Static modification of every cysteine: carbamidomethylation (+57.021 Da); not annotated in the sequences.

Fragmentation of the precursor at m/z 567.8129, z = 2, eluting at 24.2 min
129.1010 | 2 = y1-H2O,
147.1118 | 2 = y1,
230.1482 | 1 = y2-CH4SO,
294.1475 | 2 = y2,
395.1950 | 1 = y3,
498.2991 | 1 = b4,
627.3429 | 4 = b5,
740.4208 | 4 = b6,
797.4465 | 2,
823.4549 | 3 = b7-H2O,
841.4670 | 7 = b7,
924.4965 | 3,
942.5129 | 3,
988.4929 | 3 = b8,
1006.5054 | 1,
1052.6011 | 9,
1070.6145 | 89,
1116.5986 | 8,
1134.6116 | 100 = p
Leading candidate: LRVEELTM(+15.99)K
Posterior probability: 90%
PTMs: oxidation on M8
Elemental formula: C48H87N13O16S
Theoretical neutral mass: 1133.6114 Da
Error: -0.2 ppm
From protein: Regulatory protein zeste (z, P09956)
Precursor neutral mass: 1133.611 Da

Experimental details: The sample is from Drosophila melanogaster. S2 nuclear extract immunoprecipitated with antibody-coupled protein A Sepharose, SDS elution, TCA precipitation, SDC reduction/alkylation, trypsin digestion, SDB-RPS StageTip cleanup; nanoLC C18 reverse phase, Orbitrap Fusion Lumos, DDA with HCD. Sample conditions: strain: S2 cells; material: nuclear extract; extract: immunoprecipitation eluate. The peptides come from proteins digested with trypsin. Source instrument: Orbitrap Fusion Lumos.